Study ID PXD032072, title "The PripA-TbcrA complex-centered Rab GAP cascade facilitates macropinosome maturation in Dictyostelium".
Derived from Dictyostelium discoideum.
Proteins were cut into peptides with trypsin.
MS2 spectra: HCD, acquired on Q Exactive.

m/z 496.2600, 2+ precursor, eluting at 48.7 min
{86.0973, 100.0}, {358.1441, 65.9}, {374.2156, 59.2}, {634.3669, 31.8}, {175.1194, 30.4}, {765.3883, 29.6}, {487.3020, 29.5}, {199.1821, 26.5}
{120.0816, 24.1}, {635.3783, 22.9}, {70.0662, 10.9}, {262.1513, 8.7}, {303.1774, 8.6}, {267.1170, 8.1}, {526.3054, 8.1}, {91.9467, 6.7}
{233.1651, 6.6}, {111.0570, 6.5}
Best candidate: (pyro)-QVM(ox)FIAQR
Reliability: very strong
Modified residues: cyclisation to pyroglutamate on the N-terminus and oxidation on M3
Elemental formula: C44H70N12O12S
Monoisotopic mass: 990.4957 Da
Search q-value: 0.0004
Protein match: Small ribosomal subunit protein eS7 (rps7, Q54I41)
Location: 89-96
Precursor neutral mass: 990.505 Da
Fragment annotation: 175.1194 y1, 303.1774 y2, 374.2156 y3, 487.3020 y4, 634.3669 y5, 358.1441 b3, 86.0973 imm L/I, 120.0816 imm F